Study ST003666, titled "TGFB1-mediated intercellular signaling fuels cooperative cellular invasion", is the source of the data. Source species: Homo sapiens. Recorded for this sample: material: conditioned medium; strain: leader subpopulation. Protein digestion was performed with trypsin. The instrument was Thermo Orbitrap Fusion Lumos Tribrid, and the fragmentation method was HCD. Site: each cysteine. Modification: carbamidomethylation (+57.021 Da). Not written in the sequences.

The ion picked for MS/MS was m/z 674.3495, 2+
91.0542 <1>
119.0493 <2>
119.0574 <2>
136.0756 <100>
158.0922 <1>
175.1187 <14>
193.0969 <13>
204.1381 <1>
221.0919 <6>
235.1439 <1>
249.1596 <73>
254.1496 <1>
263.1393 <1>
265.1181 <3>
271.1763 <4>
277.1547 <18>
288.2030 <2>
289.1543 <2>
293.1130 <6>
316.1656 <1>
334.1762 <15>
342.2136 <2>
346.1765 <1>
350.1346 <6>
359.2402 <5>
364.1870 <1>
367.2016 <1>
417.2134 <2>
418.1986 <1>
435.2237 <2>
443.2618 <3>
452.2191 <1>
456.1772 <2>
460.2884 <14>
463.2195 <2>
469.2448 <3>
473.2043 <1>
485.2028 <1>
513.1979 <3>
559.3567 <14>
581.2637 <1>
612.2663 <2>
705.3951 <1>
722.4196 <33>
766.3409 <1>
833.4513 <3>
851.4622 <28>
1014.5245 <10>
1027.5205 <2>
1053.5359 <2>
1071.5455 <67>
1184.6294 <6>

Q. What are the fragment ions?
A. y1 +R at 175.1187, y2 +I at 288.2030, y3 +A at 359.2402, y4 +T at 460.2884, y5 +V at 559.3567, y6 +Y at 722.4196, y7 +E at 851.4622, y8 +Y at 1014.5245, y9 +G at 1071.5455, y10 +L at 1184.6294, b2 +YL at 277.1547, b3 +G at 334.1762, y1-NH3 at 158.0922, y2-NH3 at 271.1763, y3-NH3 at 342.2136, y4-NH3 at 443.2618, y6-NH3 at 705.3951, y7-H2O at 833.4513, y9-H2O at 1053.5359, b3-H2O at 316.1656, a2 at 249.1596, internal-GY-CO at 193.0969, internal-GY at 221.0919, internal-YV-CO at 235.1439, internal-YV at 263.1393, internal-YE-CO at 265.1181, internal-YE at 293.1130, internal-YVT-H2O at 346.1765, internal-GYE at 350.1346, internal-YVT at 364.1870, internal-YVTA at 435.2237, internal-YEY at 456.1772, internal-LGYE at 463.2195, internal-GYEY at 513.1979, immonium Y at 136.0756

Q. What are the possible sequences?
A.
  YLGYEYVTAIR	99%

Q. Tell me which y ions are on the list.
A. y1, y2, y3, y4, y5, y6, y7, y8, y9 and y10.

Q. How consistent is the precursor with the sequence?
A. The theoretical value, m/z 674.3508, yields a relative error of -1.9 ppm.

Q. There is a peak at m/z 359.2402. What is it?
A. m/z 359.2402 is y3: the last 3 residues (AIR), charge 1+.